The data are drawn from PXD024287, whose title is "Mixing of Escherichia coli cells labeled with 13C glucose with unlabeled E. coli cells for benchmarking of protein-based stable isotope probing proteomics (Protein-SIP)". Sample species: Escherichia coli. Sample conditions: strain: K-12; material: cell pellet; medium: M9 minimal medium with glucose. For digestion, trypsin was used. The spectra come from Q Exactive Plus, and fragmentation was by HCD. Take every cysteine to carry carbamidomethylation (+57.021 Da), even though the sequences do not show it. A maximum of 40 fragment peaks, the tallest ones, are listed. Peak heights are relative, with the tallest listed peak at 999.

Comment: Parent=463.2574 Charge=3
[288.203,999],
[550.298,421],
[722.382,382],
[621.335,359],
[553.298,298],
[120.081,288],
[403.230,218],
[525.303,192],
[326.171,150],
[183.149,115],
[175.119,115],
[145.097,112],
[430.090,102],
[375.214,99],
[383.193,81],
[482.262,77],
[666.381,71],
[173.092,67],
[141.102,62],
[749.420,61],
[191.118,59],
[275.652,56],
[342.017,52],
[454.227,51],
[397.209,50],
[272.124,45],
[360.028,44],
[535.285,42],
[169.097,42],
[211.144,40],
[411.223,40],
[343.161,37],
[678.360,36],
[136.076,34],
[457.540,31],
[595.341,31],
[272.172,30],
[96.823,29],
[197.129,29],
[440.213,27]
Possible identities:
1. APIDGVITAFDLR: 99%
Mods: none | Theoretical neutral mass: 1386.7507 Da | Mass error: -0.2 ppm | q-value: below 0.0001 | Order not shown by the fragments: A1-P2, I3-D4
Fragment annotation:
[288.203,999] (y2),
[550.298,421] (y4),
[722.382,382] (y6),
[621.335,359] (y5),
[553.298,298] (b6),
[120.081,288] (F immonium),
[403.230,218] (y3),
[525.303,192] (a6),
[326.171,150] (internal PID),
[183.149,115] (internal PI-CO),
[175.119,115] (y1),
[145.097,112] (internal TA-CO),
[430.090,102] (?),
[375.214,99] (?),
[383.193,81] (internal PIDG),
[482.262,77] (internal PIDGV),
[666.381,71] (b7),
[173.092,67] (internal TA),
[141.102,62] (a2),
[749.420,61] (b8-H2O),
[191.118,59] (?),
[275.652,56] (y4++),
[342.017,52] (?),
[454.227,51] (b5),
[397.209,50] (b4),
[272.124,45] (internal DGV),
[360.028,44] (?),
[535.285,42] (b6-H2O),
[169.097,42] (b2),
[211.144,40] (internal PI),
[411.223,40] (?),
[343.161,37] (?),
[678.360,36] (?),
[136.076,34] (?),
[457.540,31] (?),
[595.341,31] (internal PIDGVI),
[272.172,30] (?),
[96.823,29] (?),
[197.129,29] (?),
[440.213,27] (?)